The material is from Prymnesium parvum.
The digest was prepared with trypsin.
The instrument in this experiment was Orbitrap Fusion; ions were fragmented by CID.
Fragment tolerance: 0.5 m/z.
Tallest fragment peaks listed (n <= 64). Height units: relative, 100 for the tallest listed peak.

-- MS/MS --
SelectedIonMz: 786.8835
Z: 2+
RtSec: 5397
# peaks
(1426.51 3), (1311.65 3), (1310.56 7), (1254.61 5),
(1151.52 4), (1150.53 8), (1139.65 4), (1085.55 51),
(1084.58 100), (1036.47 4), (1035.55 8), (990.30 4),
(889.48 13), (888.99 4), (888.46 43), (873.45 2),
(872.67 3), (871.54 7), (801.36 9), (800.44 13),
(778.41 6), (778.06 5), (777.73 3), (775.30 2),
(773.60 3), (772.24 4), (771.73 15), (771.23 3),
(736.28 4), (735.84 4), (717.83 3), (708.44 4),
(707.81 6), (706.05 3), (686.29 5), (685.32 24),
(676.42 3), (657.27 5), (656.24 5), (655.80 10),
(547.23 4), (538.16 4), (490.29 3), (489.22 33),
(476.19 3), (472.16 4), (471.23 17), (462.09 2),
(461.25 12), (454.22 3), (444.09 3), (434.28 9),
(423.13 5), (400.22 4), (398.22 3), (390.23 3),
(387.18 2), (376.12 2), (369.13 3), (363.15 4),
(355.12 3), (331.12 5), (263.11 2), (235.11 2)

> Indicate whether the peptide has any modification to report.
Yes. Reportable: carbamidomethylation on C3.

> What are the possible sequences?
ASC[Carbamidomethyl]GLPVSTYFSGVK, probability 99%

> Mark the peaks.
ion	m/z
y4	390.23
y8	888.46
y10	1084.58
y12	1254.61
b4	376.12
b5	489.22
b7	685.32
b8	772.24
b9	873.45
b10	1036.47
b5-H2O	471.23
a5	461.25
p-H2O++	778.06
b5 isotope	490.29
b7 isotope	686.29
y10 isotope	1085.55

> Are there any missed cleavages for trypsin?
Zero.

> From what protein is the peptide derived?
glycerol kinase (AB1Y20_011420, A0AB34IQ28), residues 150 to 164.

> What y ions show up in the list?
y4, y8, y10 and y12.